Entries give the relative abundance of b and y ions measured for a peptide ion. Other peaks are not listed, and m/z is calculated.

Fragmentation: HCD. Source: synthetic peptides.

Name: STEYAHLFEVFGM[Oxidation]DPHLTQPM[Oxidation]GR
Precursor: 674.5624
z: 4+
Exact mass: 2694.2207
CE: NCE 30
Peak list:
175.12;3 "y1"
189.09;29 "b2"
318.13;2 "b3"
476.23;21 "y4"
478.24;8 "y8++"
526.77;100 "y9++"
539.75;4 "b9++"
589.28;2 "b10++"
604.29;8 "y5"
657.80;7 "y11++"
686.31;46 "y12++"
689.29;11 "b6"
705.33;24 "y6"
715.34;11 "y18+++"
739.02;4 "y19+++"
759.85;62 "y13++"
793.37;12 "y20+++"
802.37;12 "b7"
809.38;26 "y14++"
818.42;23 "y7"
836.39;28 "y21+++"
873.90;12 "y15++"
947.43;23 "y16++"
949.44;8 "b8"
955.48;9 "y8"
1003.98;8 "y17++"
1052.53;19 "y9"
1078.48;30 "b9"
1167.56;3 "y10"
1177.55;13 "b10"
END

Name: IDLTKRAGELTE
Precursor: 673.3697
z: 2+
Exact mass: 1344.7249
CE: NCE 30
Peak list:
148.06;29 "y1"
229.12;53 "b2"
249.11;72 "y2"
342.20;18 "b3"
362.19;8 "y3"
443.25;10 "b4"
452.25;3 "y8++"
492.78;29 "b9++"
502.77;21 "y9++"
549.32;40 "b10++"
559.31;100 "y10++"
571.34;3 "b5"
599.84;51 "b11++"
616.83;86 "y11++"
619.29;3 "y6"
727.45;11 "b6"
775.39;26 "y7"
798.48;7 "b7"
855.50;7 "b8"
903.49;32 "y8"
984.55;44 "b9"
1004.54;48 "y9"
1097.63;31 "b10"
1117.62;21 "y10"
1198.68;4 "b11"
1232.65;15 "y11"
END

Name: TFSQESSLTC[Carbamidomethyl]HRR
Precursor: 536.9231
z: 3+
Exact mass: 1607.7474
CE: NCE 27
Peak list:
175.12;1 "y1"
249.12;8 "b2"
508.76;7 "y8++"
573.28;11 "y9++"
637.31;10 "y10++"
680.82;100 "y11++"
754.36;7 "y12++"
END

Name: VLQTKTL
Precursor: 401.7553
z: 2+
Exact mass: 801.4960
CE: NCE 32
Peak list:
132.10;29 "y1"
213.16;71 "b2"
233.15;38 "y2"
295.68;5 "y5++"
352.22;16 "y6++"
361.24;100 "y3"
462.29;82 "y4"
590.35;80 "y5"
703.43;45 "y6"
END

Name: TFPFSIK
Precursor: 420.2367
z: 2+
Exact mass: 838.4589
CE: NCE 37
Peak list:
147.11;90 "y1"
249.12;15 "b2"
260.20;35 "y2"
296.18;26 "y5++"
347.23;97 "y3"
494.30;67 "y4"
591.35;100 "y5"
738.42;2 "y6"
END

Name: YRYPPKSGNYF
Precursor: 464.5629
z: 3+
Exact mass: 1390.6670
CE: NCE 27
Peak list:
166.09;100 "y1"
290.65;5 "b4++"
320.17;17 "b2"
329.15;10 "y2"
446.74;3 "b7++"
475.25;6 "b8++"
483.24;35 "b3"
532.27;34 "b9++"
580.29;7 "b4"
613.80;21 "b10++"
614.81;6 "y10++"
677.34;5 "b5"
805.44;7 "b6"
812.39;2 "y7"
END

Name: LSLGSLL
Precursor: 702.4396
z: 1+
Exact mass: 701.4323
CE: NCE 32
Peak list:
201.12;100 "b2"
245.19;63 "y2"
314.21;27 "b3"
332.22;17 "y3"
371.23;98 "b4"
389.24;20 "y4"
458.26;66 "b5"
502.32;34 "y5"
571.34;36 "b6"
END

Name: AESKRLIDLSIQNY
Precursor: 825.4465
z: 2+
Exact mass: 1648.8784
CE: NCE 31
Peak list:
182.08;41 "y1"
201.09;17 "b2"
296.12;58 "y2"
424.18;41 "y3"
457.26;9 "b8++"
513.80;18 "b9++"
537.27;6 "y4"
557.32;49 "b10++"
572.32;15 "b5"
613.86;27 "b11++"
624.30;6 "y5"
677.89;59 "b12++"
685.40;13 "b6"
734.91;30 "b13++"
798.48;39 "b7"
913.51;100 "b8"
1026.59;57 "b9"
1078.58;6 "y9"
1113.63;57 "b10"
1226.71;86 "b11"
1354.77;51 "b12"
END

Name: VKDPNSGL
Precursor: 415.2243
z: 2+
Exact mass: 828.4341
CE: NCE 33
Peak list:
132.10;100 "y1"
189.12;69 "y2"
228.17;25 "b2"
276.16;13 "y3"
321.17;6 "b6++"
343.20;49 "b3"
487.25;45 "y5"
602.28;16 "y6"
641.33;9 "b6"
698.35;16 "b7"
730.37;64 "y7"
END

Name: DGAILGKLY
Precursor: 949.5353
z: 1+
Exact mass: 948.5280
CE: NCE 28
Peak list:
173.06;3 "b2"
244.09;36 "b3"
295.17;4 "y2"
357.18;71 "b4"
423.26;22 "y3"
470.26;38 "b5"
480.28;37 "y4"
527.28;21 "b6"
593.37;28 "y5"
655.38;21 "b7"
706.45;6 "y6"
768.46;100 "b8"
834.51;8 "y8"
END

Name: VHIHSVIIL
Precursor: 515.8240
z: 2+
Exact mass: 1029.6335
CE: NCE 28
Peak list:
132.10;16 "y1"
237.13;3 "b2"
245.19;32 "y2"
287.66;3 "b5++"
337.19;25 "b6++"
350.22;3 "b3"
358.27;2 "y3"
393.73;47 "b7++"
450.28;14 "b8++"
487.28;5 "b4"
574.31;8 "b5"
673.38;47 "b6"
786.46;100 "b7"
899.55;15 "b8"
END